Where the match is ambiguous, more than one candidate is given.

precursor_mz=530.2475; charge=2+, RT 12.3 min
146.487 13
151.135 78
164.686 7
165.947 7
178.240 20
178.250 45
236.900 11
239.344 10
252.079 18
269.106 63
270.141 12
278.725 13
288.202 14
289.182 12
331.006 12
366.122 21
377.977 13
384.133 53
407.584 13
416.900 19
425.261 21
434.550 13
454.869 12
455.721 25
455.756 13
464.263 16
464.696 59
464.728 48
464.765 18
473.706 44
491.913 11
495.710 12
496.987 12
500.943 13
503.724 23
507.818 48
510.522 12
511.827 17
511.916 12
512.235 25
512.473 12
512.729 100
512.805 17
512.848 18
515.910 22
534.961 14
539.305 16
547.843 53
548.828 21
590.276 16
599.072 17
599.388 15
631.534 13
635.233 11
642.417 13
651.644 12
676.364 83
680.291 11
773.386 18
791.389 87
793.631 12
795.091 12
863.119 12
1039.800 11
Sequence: MHDHNHRL (near certain)
Modifications: none; Calculated mass: 1058.4828 Da; Intensity explained: 34%; Bonds covered: 7 of 7; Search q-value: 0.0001; Observed mass: 1058.480 Da; Residues whose order the peaks leave open: none
Peak assignments: y2 at 288.202, y3 at 425.261, y4 at 539.305, y5 at 676.364, y6 at 791.389, y7(2+) at 464.728, b2 at 269.106, b3 at 384.133, b5 at 635.233, b7(2+) at 464.696, y6-H2O at 773.386, y7-H2O(2+) at 455.721, b3-H2O at 366.122

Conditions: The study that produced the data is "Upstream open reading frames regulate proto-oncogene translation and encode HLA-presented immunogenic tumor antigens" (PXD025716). Sample: Homo sapiens. No protease digestion was performed before the peptides were measured. The data were collected using CID fragmentation.